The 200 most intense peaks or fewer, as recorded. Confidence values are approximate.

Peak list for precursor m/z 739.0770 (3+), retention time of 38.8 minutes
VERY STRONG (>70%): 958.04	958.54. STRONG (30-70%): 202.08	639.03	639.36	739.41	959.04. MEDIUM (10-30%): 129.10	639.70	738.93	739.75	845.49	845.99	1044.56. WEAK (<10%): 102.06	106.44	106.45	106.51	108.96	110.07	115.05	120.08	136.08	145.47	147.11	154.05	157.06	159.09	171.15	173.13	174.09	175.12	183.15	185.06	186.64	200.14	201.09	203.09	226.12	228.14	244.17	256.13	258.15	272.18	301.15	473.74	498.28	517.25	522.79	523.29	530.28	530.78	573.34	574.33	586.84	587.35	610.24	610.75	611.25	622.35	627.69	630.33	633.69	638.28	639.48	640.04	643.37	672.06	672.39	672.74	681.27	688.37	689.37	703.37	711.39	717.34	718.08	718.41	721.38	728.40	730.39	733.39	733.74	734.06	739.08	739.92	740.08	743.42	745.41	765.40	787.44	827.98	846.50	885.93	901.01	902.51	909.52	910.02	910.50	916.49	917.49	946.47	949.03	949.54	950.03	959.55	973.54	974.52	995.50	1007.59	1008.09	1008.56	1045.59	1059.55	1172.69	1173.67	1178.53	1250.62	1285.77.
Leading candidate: SNVPQYQLLKKEVDELVGR
Match probability: 99%
Modifications: none | Formula: C98H163N27O31 | Error: +3.8 ppm | Share of listed intensity explained: 61% | Cleavages seen: 12 of 18 | Taxon: Cellulophaga lytica | Residues the ladder does not order: S1-N2, Y6-L8, E15-G18
Ions assigned:
* 958.54 = y16++ isotope
* 958.04 = y16++
* 202.08 = b2
* 959.04 = y16++ 2nd isotope
* 639.03 = y16+++
* 639.36 = y16+++ isotope
* 639.70 = y16+++ 2nd isotope
* 845.49 = y14++
* 1044.56 = y9
* 845.99 = y14++ isotope
* 301.15 = b3
* 573.34 = y5
* 226.12 = internal PQ
* 909.52 = y15++
* 1172.69 = y10
* 136.08 = imm. Y
* 916.49 = y8
* 910.02 = y15++ isotope
* 787.44 = y7
* 185.06 = b2-NH3
* 203.09 = b2 isotope
* 517.25 = internal PQYQ
* 1285.77 = y11
* 917.49 = y8 isotope
* 630.33 = internal PQYQL
* 949.54 = y16-NH3++
* 586.84 = y10++
* 901.01 = y15-NH3++
* 688.37 = y6
* 739.08 = precursor+++
* 175.12 = y1
* 174.09 = a2
* 949.03 = y16-H2O++
* 522.79 = y9++
* 643.37 = y11++
* 689.37 = y6 isotope
* 733.39 = precursor-NH3+++
* 258.15 = internal KE
* 102.06 = imm. E

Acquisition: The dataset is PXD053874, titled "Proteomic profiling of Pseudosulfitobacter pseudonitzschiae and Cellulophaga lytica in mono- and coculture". The study covers Cellulophaga lytica and Pseudosulfitobacter pseudonitzschiae. Sample conditions: material: cells from agar colonies; medium: RMAR agar (1.2% agar). Cleaved with trypsin. Spectra were recorded on Orbitrap Exploris 480 using HCD fragmentation.